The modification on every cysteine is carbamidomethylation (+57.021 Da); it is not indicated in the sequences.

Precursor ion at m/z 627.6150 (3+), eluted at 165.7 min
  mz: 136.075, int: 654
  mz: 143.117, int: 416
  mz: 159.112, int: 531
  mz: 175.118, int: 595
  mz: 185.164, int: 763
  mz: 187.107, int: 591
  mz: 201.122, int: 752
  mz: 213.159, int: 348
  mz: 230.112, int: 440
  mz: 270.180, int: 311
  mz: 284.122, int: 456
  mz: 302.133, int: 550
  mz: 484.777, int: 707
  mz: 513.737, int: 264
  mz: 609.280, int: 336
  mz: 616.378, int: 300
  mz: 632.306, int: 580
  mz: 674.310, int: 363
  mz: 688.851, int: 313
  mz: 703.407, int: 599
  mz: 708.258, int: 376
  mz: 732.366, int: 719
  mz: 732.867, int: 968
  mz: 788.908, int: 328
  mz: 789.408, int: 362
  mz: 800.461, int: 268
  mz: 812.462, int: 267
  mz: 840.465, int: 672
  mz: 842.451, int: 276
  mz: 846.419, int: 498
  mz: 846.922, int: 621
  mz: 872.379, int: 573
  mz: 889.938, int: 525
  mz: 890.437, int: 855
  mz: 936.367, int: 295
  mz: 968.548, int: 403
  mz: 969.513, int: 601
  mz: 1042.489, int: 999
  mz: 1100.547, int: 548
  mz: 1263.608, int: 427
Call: QGDPIYLSADLEDECR
Certainty: 0.45
Runners-up: QGDPLYLSADLEDECR 0.45
Mass alone cannot separate the I and L versions.
Assigned peaks (best match): 136.08 is immonium Y, 175.12 is y(1), 674.31 is b(6), 708.26 is y(5), 936.37 is y(7), 1042.49 is b(10)-H2O

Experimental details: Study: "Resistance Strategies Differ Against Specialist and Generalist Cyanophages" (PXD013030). Recorded for this sample: organism: Synechococcus; treatment: cyanophage infection. The protein sample was treated with trypsin for digestion. The spectra come from Q Exactive, and fragmentation was by HCD.